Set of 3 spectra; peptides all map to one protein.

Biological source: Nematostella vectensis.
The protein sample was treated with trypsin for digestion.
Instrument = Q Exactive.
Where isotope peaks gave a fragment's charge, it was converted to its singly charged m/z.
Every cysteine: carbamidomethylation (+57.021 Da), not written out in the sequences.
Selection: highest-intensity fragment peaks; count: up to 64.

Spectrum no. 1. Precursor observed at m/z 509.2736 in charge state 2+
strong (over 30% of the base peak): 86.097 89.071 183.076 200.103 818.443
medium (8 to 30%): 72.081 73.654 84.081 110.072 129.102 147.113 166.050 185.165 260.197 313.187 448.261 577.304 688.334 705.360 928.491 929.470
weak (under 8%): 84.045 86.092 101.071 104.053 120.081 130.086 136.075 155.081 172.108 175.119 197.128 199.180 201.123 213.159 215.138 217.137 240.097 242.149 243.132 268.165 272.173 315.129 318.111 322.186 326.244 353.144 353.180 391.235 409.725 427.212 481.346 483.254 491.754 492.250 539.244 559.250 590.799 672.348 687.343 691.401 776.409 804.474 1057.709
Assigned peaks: {"84.045": "imm E-H2O", "84.081": "imm K-NH3", "86.097": "imm L/I", "101.071": "imm Q", "104.053": "imm M", "129.102": "y1-H2O", "130.086": "y1-NH3", "147.113": "y1", "172.108": "a2", "183.076": "b2-NH3", "200.103": "b2", "242.149": "internal-QL", "260.197": "y2", "313.187": "b3", "315.129": "internal-QEG", "318.111": "internal-EGM", "353.180": "y6^2", "391.235": "y3", "409.725": "y7^2", "448.261": "y4", "577.304": "y5", "687.343": "y6-H2O", "688.334": "y6-NH3", "705.360": "y6", "818.443": "y7", "928.491": "y8-H2O", "929.470": "y8-NH3"}
Candidate peptides:
#1 AQLQEGMIK (very strong)

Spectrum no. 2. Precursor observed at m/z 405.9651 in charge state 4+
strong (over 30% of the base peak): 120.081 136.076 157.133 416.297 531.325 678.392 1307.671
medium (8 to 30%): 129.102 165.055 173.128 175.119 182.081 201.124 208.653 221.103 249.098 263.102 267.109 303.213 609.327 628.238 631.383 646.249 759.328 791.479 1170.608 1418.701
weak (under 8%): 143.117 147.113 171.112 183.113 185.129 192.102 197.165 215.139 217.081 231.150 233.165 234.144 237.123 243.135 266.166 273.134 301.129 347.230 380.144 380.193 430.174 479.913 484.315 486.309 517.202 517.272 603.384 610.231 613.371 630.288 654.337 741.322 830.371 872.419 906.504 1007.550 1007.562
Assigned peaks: {"120.081": "imm F", "136.076": "imm Y", "157.133": "a2", "175.119": "y1", "185.129": "b2", "208.653": "y3^2", "215.139": "internal-LE-CO", "217.081": "internal-TD", "243.135": "internal-LE", "249.098": "internal-EH-H2O", "263.102": "internal-FD", "266.166": "y4^2", "267.109": "internal-EH", "273.134": "internal-HY-CO", "301.129": "internal-HY", "303.213": "y2", "380.144": "internal-YTD", "380.193": "internal-LEH", "416.297": "y3", "430.174": "internal-EHY", "517.202": "internal-HYTD", "517.272": "y12^3", "531.325": "y4", "654.337": "y10^2", "678.392": "y5", "791.479": "y6", "830.371": "b7", "906.504": "y7", "1007.550": "y8", "1170.608": "y9", "1307.671": "y10", "1418.701": "y11-H2O"}
Candidate peptides:
#1 ALEHYTDIFDIKR (very strong)

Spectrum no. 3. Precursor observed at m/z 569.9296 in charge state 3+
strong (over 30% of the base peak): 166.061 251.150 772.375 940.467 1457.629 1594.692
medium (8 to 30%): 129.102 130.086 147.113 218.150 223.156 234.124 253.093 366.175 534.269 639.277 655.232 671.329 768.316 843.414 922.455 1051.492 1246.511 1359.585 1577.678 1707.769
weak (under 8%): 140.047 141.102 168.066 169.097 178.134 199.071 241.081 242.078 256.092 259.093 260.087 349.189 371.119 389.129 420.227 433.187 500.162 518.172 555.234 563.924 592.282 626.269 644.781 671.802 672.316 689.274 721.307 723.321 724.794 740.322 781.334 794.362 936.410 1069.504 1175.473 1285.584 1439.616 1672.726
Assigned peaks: {"129.102": "y1-H2O", "130.086": "y1-NH3", "141.102": "internal-PA-CO", "147.113": "y1", "169.097": "internal-PA", "218.150": "y2", "223.156": "a2", "241.081": "internal-EE-H2O", "242.078": "internal-DGS-H2O", "251.150": "b2", "253.093": "internal-HD", "259.093": "internal-EE", "260.087": "internal-DGS", "349.189": "y3", "366.175": "b3", "389.129": "internal-DGSE", "420.227": "y4", "433.187": "b8^2", "534.269": "y5", "563.924": "parent-H2O^3", "592.282": "internal-PATHNA", "639.277": "b6", "644.781": "b12^2", "671.329": "y6", "671.802": "y13^2", "740.322": "a7", "768.316": "b7", "772.375": "y7", "781.334": "b15^2", "843.414": "y8", "922.455": "y9-H2O", "936.410": "b9", "940.467": "y9", "1051.492": "y10-H2O", "1069.504": "y10", "1285.584": "y12", "1359.585": "b13", "1439.616": "y14-H2O", "1457.629": "y14", "1577.678": "y15-NH3", "1594.692": "y15", "1707.769": "parent"}
Candidate peptides:
#1 IHDGSEEPATHNAMAK (very strong)

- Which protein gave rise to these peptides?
  Clathrin heavy chain (NEMVEDRAFT_v1g163153, A7RVC0).